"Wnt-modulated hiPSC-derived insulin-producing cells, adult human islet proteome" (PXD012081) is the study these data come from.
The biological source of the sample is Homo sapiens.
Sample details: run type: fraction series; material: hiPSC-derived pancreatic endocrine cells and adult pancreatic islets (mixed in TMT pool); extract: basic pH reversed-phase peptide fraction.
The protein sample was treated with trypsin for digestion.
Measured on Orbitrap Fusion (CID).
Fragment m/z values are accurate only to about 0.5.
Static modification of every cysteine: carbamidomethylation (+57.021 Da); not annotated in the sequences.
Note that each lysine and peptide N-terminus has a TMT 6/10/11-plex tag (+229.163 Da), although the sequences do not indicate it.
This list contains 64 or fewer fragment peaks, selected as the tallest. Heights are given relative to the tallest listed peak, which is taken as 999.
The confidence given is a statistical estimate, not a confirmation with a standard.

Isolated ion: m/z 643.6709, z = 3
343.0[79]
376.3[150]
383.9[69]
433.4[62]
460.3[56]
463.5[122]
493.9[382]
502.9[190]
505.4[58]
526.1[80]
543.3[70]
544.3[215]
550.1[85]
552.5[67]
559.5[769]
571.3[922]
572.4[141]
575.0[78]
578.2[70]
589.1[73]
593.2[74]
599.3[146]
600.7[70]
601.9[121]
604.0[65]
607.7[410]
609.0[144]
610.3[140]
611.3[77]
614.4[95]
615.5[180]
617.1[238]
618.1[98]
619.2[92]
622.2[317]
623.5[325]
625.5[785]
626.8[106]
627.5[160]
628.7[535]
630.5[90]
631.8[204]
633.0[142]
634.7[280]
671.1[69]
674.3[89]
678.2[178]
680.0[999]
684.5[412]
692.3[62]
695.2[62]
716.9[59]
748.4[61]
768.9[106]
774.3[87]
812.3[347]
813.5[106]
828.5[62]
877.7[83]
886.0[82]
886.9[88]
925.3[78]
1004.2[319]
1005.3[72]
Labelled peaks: y5 571.3, y6 684.5, y7 812.3, y8++ 463.5, y10++ 578.2, b4 614.4, b5 774.3, b7++ 502.9, b8++ 559.5, b9++ 623.5, b10++ 680.0, b13++ 828.5, b14++ 877.7, b7-H2O++ 493.9, y5 iso1 572.4, y7 iso1 813.5
First choice: TPEGCTEIQLPAEVR (strong, 90%)
Modifications: only the fixed ones
Molecular formula: C79[13C]4H138N21[15N]O28S
Precursor mass error: +1.7 ppm
Explained intensity: 42%
Backbone bonds with an ion: 8 of 14
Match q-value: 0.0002
From protein: E3 ubiquitin-protein ligase E3D (UBE3D, Q7Z6J8)
Position in protein: 48-62
Observed mass: 1927.991 Da